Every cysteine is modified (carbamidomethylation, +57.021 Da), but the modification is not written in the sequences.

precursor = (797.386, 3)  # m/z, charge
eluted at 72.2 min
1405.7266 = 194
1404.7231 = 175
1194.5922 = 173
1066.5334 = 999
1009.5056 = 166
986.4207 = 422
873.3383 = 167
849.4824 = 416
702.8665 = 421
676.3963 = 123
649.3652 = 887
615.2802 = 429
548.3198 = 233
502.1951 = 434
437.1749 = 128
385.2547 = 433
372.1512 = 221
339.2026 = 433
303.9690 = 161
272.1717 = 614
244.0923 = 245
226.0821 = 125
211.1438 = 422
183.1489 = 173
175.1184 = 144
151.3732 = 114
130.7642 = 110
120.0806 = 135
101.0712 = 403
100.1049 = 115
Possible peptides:
- DQQPQM[+15.9949]ELPLQGCSITYIPR (99%)
Modified residues: oxidation on M6 | Intensity explained: 90% | Bond coverage: 13 of 19 | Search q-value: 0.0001 | Residues the ladder does not order: D1-Q2, P4-E7, P9-L10, S14-I15
Peaks accounted for:
- y1, 175.1184
- y2, 272.1717
- y3, 385.2547
- y4, 548.3198
- y5, 649.3652
- y7, 849.4824
- y8, 1009.5056
- y9, 1066.5334
- y10, 1194.5922
- y12, 1404.7231
- y12^2+, 702.8665
- b2, 244.0923
- b3, 372.1512
- b7, 873.3383
- b8, 986.4207
- b2-18, 226.0821
- int. LP-28, 183.1489
- int. LP, 211.1438
- int. PLQ, 339.2026
- int. PQM[+15.9949]E, 502.1951
- int. PQM[+15.9949]EL, 615.2802
- immonium Q, 101.0712
- y12 isotope, 1405.7266

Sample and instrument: Source species: Mus musculus. Recorded for this sample: strain: mHippoE-2; material: hippocampal cell line lysate; extract: RNA pulldown, streptavidin-agarose, biotin elution. The digest was prepared with trypsin. The experiment used Q Exactive HF as its mass spectrometer.